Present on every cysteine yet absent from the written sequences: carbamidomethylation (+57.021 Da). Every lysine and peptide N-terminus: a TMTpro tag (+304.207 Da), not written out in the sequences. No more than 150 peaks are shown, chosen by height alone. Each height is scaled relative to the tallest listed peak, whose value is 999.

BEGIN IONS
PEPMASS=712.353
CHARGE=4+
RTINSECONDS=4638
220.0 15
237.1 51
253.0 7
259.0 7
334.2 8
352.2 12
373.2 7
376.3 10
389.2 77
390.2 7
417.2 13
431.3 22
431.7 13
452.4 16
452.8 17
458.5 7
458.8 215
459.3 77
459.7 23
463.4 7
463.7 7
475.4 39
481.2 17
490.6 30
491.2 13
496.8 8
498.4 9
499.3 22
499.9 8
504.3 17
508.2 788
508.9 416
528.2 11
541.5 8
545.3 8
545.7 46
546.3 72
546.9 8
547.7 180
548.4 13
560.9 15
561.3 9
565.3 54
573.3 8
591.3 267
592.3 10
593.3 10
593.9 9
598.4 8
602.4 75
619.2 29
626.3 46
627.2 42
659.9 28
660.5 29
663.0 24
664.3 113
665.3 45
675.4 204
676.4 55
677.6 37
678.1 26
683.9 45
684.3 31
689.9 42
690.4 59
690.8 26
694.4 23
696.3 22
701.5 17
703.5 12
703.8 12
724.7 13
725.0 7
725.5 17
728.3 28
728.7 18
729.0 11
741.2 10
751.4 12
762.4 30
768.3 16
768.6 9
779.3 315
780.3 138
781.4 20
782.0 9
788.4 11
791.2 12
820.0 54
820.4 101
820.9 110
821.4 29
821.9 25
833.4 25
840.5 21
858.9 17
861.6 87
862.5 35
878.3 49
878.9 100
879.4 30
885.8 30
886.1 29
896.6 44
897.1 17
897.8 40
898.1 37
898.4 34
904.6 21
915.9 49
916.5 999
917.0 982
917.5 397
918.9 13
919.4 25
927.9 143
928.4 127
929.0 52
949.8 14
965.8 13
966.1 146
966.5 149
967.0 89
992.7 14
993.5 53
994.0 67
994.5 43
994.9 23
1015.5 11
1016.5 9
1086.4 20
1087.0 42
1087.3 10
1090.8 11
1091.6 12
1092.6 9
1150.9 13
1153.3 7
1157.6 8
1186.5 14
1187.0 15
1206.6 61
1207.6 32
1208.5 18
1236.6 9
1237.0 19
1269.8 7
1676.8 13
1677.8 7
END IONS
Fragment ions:
- y3, 389.2
- y5, 664.3
- y6, 779.3
- y7, 916.5
- y7++, 458.8
- y8++, 508.2
- y14++, 820.9
- y14+++, 547.7
- y15++, 878.9
- y16++, 927.9
- y17++, 993.5
- b2, 475.4
- b3, 546.3
- b4, 675.4
- b5, 861.6
- b8, 1206.6
- b15++, 966.1
- b19+++, 820.4
- y7-H2O, 898.4
- y3 isotope, 390.2
- y5 isotope, 665.3
- b4 isotope, 676.4
- y6 isotope, 780.3
- b5 isotope, 862.5
- b8 isotope, 1207.6
ID: AVAEWMVDGRPSLDVHDCDLTR - firm, 99%
Modifications: only the fixed ones; Elemental formula: C115[13C]7H193N33[15N]2O39S2; Share of listed intensity explained: 46%; Cleavages seen: 12 of 21; Protein match: Dimethylglycine oxidase (KY5_1140, A0A291Q3R3); Position in protein: 374-395; Species: Streptomyces formicae; Neutral mass: 2845.383 Da

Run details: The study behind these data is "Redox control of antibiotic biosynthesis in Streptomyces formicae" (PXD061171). The analysed material came from Streptomyces formicae. Sample conditions: material: whole-cell biomass; medium: SFM agar; time: 5 days growth. Enzyme used for proteolysis: trypsin. Mass spectrometer: Orbitrap Eclipse. Fragmentation method: CID. Fragment m/z values are accurate only to about 0.5.